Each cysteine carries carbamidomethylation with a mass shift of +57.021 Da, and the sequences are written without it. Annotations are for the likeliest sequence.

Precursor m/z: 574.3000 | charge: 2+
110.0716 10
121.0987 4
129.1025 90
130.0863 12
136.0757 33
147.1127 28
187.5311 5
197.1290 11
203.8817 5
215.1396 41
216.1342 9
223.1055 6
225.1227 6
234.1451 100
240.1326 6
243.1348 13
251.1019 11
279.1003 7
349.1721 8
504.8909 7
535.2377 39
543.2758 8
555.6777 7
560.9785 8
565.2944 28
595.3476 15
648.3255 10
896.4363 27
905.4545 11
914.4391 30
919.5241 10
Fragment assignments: 147.1127 (y1), 234.1451 (y2), 349.1721 (y3), 535.2377 (y5), 648.3255 (y6), 905.4545 (y8), 243.1348 (b2), 914.4391 (b8), 129.1025 (y1-H2O), 130.0863 (y1-NH3), 216.1342 (y2-H2O), 225.1227 (b2-H2O), 595.3476 (b5-H2O), 896.4363 (b8-H2O), 215.1396 (a2), 565.2944 (prec-H2O++)
Proposed peptides:
1) ELEKIGEDSK - 90%
Mods: none; Matched intensity: 77%; Bonds covered: 6 of 9; From protein: Cingulin (CGN, Q9P2M7); Residues: 857-866; Organism: Homo sapiens; Measured neutral mass: 1146.585 Da; Order taken from the database: E1-L2, E3-K4, G6-E7

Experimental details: The sample is from Homo sapiens. Digested with trypsin. Precursor fragmentation: HCD.